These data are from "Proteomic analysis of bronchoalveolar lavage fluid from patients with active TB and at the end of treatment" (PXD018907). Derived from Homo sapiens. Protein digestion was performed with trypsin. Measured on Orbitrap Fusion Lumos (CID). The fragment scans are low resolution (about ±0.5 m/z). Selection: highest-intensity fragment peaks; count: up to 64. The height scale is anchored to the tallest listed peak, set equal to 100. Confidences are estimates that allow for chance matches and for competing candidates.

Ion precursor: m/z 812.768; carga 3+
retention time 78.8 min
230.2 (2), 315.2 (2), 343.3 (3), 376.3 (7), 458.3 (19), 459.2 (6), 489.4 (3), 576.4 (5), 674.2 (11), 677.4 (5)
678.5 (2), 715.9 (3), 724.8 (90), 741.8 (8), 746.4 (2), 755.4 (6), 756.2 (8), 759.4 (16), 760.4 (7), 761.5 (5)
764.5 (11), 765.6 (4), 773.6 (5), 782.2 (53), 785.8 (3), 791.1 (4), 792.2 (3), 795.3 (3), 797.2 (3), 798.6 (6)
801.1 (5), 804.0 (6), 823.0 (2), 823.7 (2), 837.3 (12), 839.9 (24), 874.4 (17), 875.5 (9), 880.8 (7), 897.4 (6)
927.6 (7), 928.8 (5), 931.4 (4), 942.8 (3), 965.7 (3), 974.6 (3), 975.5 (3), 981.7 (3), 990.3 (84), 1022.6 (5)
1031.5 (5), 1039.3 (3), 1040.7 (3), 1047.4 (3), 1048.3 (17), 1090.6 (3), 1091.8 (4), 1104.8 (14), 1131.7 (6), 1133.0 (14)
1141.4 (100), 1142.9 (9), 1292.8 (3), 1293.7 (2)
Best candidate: (tmt)-IDWDDDK(tmt)YYSTSLK(tmt) 0.99
Modifications: a TMT 6/10/11-plex tag on the N-terminus, a TMT 6/10/11-plex tag on K7 and a TMT 6/10/11-plex tag on K14 | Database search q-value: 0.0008 | Protein match: Immunoglobulin heavy variable 2-70 (IGHV2-70, P01814) | Measured neutral mass: 2435.282 Da | Termini: one end was not made by the enzyme
Ion assignments:
a1 315.2
b1 343.3
y1 376.3
b2 458.3
b2 isotope 459.2
y2 489.4
y3 576.4
b7++ 674.2
y4 677.4
y4 isotope 678.5
y8++ 724.8
b8++ 755.4
b4 759.4
b4 isotope 760.4
y5 764.5
y5 isotope 765.6
y9++ 782.2
b9++ 837.3
y10++ 839.9
b5 874.4
b5 isotope 875.5
y6 927.6
y6 isotope 928.8
b12++ 974.6
y12++ 990.3
y7 1090.6